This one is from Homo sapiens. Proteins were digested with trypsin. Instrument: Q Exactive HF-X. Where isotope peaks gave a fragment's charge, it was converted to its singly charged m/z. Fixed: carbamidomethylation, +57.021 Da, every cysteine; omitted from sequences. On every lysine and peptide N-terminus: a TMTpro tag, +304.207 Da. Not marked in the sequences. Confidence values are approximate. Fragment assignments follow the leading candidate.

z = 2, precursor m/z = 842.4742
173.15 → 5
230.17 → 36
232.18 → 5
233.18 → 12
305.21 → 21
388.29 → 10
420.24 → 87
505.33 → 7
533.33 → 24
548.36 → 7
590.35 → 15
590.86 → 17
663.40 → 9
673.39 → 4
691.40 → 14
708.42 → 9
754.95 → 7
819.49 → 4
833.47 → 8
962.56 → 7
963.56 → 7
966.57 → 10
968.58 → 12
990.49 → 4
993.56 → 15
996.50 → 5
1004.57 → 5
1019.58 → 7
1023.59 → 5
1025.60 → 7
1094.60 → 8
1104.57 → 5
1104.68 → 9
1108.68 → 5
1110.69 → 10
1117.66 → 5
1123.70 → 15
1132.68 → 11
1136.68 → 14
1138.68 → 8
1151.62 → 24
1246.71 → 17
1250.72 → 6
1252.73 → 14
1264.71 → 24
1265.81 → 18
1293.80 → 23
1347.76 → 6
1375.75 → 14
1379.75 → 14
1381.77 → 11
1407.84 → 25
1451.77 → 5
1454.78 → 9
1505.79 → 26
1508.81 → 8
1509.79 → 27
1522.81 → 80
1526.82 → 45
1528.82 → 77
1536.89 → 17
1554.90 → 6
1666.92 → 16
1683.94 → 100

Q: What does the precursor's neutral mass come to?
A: 1682.934 Da [(m/z − 1.00728) × 2].

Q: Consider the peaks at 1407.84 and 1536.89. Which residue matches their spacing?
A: Taking the difference yields 129.05, in agreement with glutamate (E), residue mass 129.04.

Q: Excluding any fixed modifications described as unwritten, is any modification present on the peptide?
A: No, nothing to report.

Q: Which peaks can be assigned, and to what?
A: {"993.56": "y6", "1094.60": "y7", "1151.62": "y8", "1264.71": "y9", "420.24": "b1", "533.33": "b2", "590.35": "b3", "691.40": "b4", "1123.70": "b5", "590.86": "b6²⁺", "1293.80": "b7", "1407.84": "b8", "1536.89": "b9", "1246.71": "y9-H2O", "673.39": "b4-H2O", "505.33": "a2", "663.40": "a4", "1265.81": "a7", "833.47": "precursor-H2O²⁺", "1683.94": "precursor", "305.21": "whole tag"}

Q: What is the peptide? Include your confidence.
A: {"DIGTKGLNEE": "99%"}